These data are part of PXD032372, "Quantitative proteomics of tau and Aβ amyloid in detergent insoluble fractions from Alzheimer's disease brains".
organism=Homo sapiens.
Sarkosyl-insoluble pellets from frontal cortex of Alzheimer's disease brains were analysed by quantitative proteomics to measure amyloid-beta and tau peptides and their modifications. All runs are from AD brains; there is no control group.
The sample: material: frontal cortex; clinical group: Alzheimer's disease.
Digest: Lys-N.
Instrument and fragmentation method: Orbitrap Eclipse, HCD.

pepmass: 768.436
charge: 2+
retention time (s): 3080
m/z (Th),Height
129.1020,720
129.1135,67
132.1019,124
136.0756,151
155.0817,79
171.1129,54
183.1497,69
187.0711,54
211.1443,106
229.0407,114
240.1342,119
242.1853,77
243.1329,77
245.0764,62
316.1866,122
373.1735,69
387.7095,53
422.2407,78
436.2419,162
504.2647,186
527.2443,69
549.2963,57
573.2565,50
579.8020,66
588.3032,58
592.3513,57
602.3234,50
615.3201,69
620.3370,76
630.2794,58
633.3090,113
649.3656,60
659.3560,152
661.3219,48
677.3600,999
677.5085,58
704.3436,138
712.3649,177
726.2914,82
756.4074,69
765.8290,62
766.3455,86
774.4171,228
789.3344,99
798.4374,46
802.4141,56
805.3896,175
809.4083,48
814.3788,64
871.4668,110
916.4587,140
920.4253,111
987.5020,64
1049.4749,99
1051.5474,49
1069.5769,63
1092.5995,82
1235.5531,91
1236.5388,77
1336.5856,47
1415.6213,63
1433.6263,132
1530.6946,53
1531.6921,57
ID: KLATATETYIKPIS
P(correct): 90%
Modifications: none
Molecular formula: C70H118N16O22
Theoretical neutral mass: 1534.8607 Da
Cleavages seen: 4 of 13
Protein match: Unconventional myosin-Va (MYO5A, Q9Y4I1)
Residues: 379-392
Observed mass: 1534.857 Da
Stretches of unproven order: K1-L2, A3-A5, T6-I10, P12-S14
Fragment matches: 316.19 [y3], 1051.55 [y9], 242.19 [b2], 1092.60 [b10], 798.44 [b8-H2O], 602.32 [b11-NH3 2+], 136.08 [immonium Y]